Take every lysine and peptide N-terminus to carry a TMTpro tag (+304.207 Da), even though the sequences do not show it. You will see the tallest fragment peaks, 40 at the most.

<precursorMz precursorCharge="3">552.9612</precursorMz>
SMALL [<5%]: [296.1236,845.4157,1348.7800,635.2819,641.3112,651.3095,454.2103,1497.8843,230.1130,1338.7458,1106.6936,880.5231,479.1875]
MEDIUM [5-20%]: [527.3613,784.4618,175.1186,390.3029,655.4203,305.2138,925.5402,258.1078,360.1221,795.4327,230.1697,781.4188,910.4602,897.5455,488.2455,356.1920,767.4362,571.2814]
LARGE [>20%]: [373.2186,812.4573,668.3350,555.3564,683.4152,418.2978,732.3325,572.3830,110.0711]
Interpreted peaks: 110.0711 (Imm-H), 175.1186 (y1), 230.1130 (QE-CO internal), 258.1078 (QE internal), 305.2138 (intact tag), 356.1920 (y3-NH3), 360.1221 (PM[Oxidation]D internal), 373.2186 (y3), 390.3029 (a1), 418.2978 (b1), 488.2455 (y4), 527.3613 (a2), 555.3564 (b2), 571.2814 (y5-CH4SO), 635.2819 (y5), 655.4203 (a3), 668.3350 (y6-CH4SO), 683.4152 (b3), 732.3325 (y6), 781.4188 (y7-CH4SO), 784.4618 (a4), 795.4327 (b4-NH3), 812.4573 (b4), 845.4157 (y7), 897.5455 (a5), 910.4602 (y8-CH4SO), 925.5402 (b5)
Peptide: LHQEIPM[Oxidation]DPTR
Confidence in the match: confident, 99%
Molecular formula: C65[13C]7H118N18[15N]2O22S
Error: -0.5 ppm
Matched intensity: 89%
Cleavages seen: 9 of 10
Protein match: Microtubule-actin cross-linking factor 1, isoforms 1/2/3/4 (Macf1, Q9QXZ0)
Species: Mus musculus
Neutral mass: 1655.862 Da

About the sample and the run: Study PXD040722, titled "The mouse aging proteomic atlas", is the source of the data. Origin (species): Mus musculus. The sample: strain: C57BL/6J; genotype: wild type; mixed in run: ages 6, 15, 24 and 30 months. Digested with trypsin. Analysis was carried out on Orbitrap Fusion Lumos.